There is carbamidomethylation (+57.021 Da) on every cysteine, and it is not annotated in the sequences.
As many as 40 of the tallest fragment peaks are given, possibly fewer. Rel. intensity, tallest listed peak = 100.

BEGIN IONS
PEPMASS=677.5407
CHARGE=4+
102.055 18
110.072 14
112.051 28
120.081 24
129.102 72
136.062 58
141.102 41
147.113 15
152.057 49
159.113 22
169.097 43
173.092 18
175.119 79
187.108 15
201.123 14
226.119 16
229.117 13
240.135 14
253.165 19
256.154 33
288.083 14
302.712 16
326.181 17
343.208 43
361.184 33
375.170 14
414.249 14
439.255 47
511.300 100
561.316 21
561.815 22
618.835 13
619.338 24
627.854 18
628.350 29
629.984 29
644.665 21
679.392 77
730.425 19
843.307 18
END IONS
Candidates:
- LAS[Phospho]DDEDDLDGDDVVMKDPAPAPAR: 90%
Modifications: phosphorylation on S3
Calculated mass: 2706.1368 Da
Error: -1.1 ppm
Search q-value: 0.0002
Species: Neurospora crassa
Observed mass: 2706.134 Da
Explained peaks: Imm-E (102.06) | y1 (175.12) | int APA (240.14) | y5++ (256.15) | int DGD (288.08) | y3-NH3 (326.18) | y3 (343.21) | int MKD (375.17) | y4 (414.25) | y5 (511.30) | y7 (679.39) | b8-H3PO4 (843.31)

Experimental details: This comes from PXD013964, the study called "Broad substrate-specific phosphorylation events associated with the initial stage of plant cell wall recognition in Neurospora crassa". Species sampled: Neurospora crassa. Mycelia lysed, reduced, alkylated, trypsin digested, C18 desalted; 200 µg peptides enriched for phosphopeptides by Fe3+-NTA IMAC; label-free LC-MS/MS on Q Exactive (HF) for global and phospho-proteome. Recorded for this sample: strain: FGSC 2489; genotype: wild type; medium: Vogel's salts, pre-grown on 2% sucrose; treatment: D-glucose; dose: 2 mM; time: 2 minute; extract: IMAC phosphopeptide enrichment. Proteins were digested with trypsin.